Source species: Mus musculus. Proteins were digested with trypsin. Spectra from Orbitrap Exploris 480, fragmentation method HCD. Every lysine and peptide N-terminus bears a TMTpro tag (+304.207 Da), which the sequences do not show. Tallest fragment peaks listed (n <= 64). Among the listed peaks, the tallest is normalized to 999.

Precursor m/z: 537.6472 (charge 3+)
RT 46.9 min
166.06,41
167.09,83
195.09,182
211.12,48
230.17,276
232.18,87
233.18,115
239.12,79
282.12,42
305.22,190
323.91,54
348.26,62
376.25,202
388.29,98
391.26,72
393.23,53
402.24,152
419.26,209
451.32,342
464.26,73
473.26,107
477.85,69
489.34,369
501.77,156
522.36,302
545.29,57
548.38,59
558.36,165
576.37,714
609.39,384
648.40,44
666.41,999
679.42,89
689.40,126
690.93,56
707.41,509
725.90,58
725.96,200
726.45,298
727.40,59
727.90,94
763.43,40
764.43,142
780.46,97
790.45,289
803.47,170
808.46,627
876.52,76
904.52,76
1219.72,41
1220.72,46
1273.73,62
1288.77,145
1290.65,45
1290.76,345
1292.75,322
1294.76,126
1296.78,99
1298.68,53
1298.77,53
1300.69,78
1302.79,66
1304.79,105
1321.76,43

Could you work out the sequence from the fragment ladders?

The neutral mass of the precursor (m/z 537.6472, 3+) is 1609.920 Da.

Reading from the C-terminal end, the y series starts at water plus a proton (19.018):
y1 451.32: +432.30 = K(+304.21)
y2 522.36: +71.04 = A
y3 609.39: +87.03 = S
y4 666.41: +57.02 = G
y5 803.47: +137.06 = H
y6 904.52: +101.05 = T
From the last y ion up to MH+: 706.41 = a gap (residues unknown)

Starting from a proton (1.007), the b series reads from the N-terminus:
b1 376.25: +375.24 = A with the terminal +304.21
b2 489.34: +113.09 = L/I
b3 576.37: +87.03 = S
b4 707.41: +131.04 = M
b5 808.46: +101.05 = T

ALSMTHGSAK, calculated mass 1609.911 Da, is the peptide that was matched. The masses do not tell L from I, so that choice is not read from the ladders.

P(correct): 99%
Peak assignments:
167.09 int(HG-CO)
195.09 int(HG)
211.12 int(TH-CO)
239.12 int(TH)
282.12 int(HGS)
305.22 cleaved tag
348.26 a1+
376.25 b1+
393.23 y5-H2O++
402.24 y5++
451.32 y1+
464.26 b6-H2O++
473.26 b6++
489.34 b2+
501.77 b7++
522.36 y2+
545.29 b8++
548.38 a3+
558.36 b3-H2O+
576.37 b3+
609.39 y3+
648.40 y4-H2O+
666.41 y4+
679.42 a4+
689.40 b4-H2O+
707.41 b4+
780.46 a5+
790.45 b5-H2O+
803.47 y5+
808.46 b5+
904.52 y6+